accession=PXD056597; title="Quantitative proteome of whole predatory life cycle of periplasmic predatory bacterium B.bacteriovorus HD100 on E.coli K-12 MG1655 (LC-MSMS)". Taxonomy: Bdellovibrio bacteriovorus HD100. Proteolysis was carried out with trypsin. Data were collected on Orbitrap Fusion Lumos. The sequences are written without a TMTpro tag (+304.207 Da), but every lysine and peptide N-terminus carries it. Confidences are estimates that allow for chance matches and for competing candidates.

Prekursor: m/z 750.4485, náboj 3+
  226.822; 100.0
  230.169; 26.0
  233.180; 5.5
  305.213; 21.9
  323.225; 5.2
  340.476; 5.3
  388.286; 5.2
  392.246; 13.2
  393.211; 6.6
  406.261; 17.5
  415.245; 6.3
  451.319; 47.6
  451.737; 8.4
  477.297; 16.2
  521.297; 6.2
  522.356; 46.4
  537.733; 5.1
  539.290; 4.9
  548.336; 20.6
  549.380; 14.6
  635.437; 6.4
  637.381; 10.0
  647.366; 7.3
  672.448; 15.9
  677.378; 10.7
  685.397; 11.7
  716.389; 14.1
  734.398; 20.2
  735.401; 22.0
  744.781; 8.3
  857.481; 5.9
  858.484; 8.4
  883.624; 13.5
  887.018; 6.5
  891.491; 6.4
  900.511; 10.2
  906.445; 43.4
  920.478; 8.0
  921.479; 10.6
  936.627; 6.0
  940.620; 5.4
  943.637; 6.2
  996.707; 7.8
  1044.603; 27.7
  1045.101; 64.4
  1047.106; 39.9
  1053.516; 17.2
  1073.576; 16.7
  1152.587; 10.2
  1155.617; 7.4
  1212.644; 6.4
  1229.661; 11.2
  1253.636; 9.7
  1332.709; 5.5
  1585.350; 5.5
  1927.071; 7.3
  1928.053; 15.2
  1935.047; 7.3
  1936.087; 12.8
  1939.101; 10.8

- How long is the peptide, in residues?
  The peptide is 12 residues long.

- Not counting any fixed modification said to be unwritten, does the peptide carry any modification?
  The answer is no.

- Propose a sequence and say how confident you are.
  * TAAENDFVTLKK	high

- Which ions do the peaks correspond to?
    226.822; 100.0 ?
  230.169; 26.0 ?
  233.180; 5.5 ?
  305.213; 21.9 whole tag
  323.225; 5.2 ?
  340.476; 5.3 ?
  388.286; 5.2 ?
  392.246; 13.2 ?
  393.211; 6.6 ?
  406.261; 17.5 b1
  415.245; 6.3 ?
  451.319; 47.6 y1
  451.737; 8.4 ?
  477.297; 16.2 b2
  521.297; 6.2 ?
  522.356; 46.4 ?
  537.733; 5.1 ?
  539.290; 4.9 ?
  548.336; 20.6 b3
  549.380; 14.6 y4++
  635.437; 6.4 ?
  637.381; 10.0 ?
  647.366; 7.3 ?
  672.448; 15.9 y6++
  677.378; 10.7 b4
  685.397; 11.7 ?
  716.389; 14.1 ?
  734.398; 20.2 ?
  735.401; 22.0 ?
  744.781; 8.3 prec-NH3+++
  857.481; 5.9 ?
  858.484; 8.4 ?
  883.624; 13.5 y2
  887.018; 6.5 y10++
  891.491; 6.4 b11-NH3++
  900.511; 10.2 ?
  906.445; 43.4 b6
  920.478; 8.0 ?
  921.479; 10.6 ?
  936.627; 6.0 ?
  940.620; 5.4 ?
  943.637; 6.2 ?
  996.707; 7.8 y3
  1044.603; 27.7 ?
  1045.101; 64.4 ?
  1047.106; 39.9 ?
  1053.516; 17.2 b7
  1073.576; 16.7 ?
  1152.587; 10.2 b8
  1155.617; 7.4 ?
  1212.644; 6.4 ?
  1229.661; 11.2 ?
  1253.636; 9.7 b9
  1332.709; 5.5 ?
  1585.350; 5.5 ?
  1927.071; 7.3 ?
  1928.053; 15.2 ?
  1935.047; 7.3 ?
  1936.087; 12.8 ?
  1939.101; 10.8 ?
Probable second peptide in the scan: SPTGSWVGVNTATPNTVVR, 3+, precursor 749.74. Ions: b4 647.366, y6 685.397, b5 734.398, y8 857.481, b6 920.478